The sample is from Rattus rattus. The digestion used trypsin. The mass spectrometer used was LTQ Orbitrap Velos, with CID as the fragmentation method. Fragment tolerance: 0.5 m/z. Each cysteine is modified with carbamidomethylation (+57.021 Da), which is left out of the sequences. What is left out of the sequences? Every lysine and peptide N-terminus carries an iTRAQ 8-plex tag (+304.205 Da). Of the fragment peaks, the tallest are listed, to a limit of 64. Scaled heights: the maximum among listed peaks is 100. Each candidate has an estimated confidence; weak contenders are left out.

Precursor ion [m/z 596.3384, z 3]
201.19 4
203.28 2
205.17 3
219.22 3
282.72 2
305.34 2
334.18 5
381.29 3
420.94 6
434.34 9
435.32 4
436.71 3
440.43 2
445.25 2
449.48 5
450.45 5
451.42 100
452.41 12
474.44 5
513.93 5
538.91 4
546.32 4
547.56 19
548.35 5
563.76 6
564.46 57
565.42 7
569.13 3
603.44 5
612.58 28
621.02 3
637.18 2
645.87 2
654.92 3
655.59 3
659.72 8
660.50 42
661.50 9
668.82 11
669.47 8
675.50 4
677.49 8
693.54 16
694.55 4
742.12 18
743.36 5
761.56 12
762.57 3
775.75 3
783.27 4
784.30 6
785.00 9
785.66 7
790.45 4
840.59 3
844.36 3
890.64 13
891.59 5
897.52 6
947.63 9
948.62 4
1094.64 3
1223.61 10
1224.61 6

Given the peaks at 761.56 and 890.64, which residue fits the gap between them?
The gap equals 129.08 and corresponds to glutamate (E), which has a residue mass of 129.04.

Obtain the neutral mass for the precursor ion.
By the relation M = (m/z − 1.00728) × 3, M is 1785.993 Da.

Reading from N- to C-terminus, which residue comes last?
Lysine (K)

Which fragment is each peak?
420.94 [y4²⁺] | 434.34 [b1] | 449.48 [y5²⁺] | 451.42 [y1] | 452.41 [y1+i] | 474.44 [b6²⁺] | 513.93 [y6²⁺] | 538.91 [b7-H2O²⁺] | 564.46 [y2] | 565.42 [y2+i] | 612.58 [b8²⁺] | 621.02 [y8²⁺] | 660.50 [b3] | 661.50 [b3+i] | 675.50 [y3-H2O] | 677.49 [y9²⁺] | 693.54 [y3] | 694.55 [y3+i] | 761.56 [b4] | 762.57 [b4+i] | 840.59 [y4] | 890.64 [b5] | 891.59 [b5+i] | 897.52 [y5] | 947.63 [b6] | 948.62 [b6+i] | 1094.64 [b7] | 1223.61 [b8] | 1224.61 [b8+i]

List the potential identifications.
* ELITEGM[Oxidation]EIK (firm)

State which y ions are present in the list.
y1, y2, y3, y4, y5, y6, y8 and y9.

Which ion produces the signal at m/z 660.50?
m/z 660.50 is labelled b3, which refers to the first 3 residues (ELI), charge 1+.

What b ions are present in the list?
b1, b3, b4, b5, b6, b7 and b8.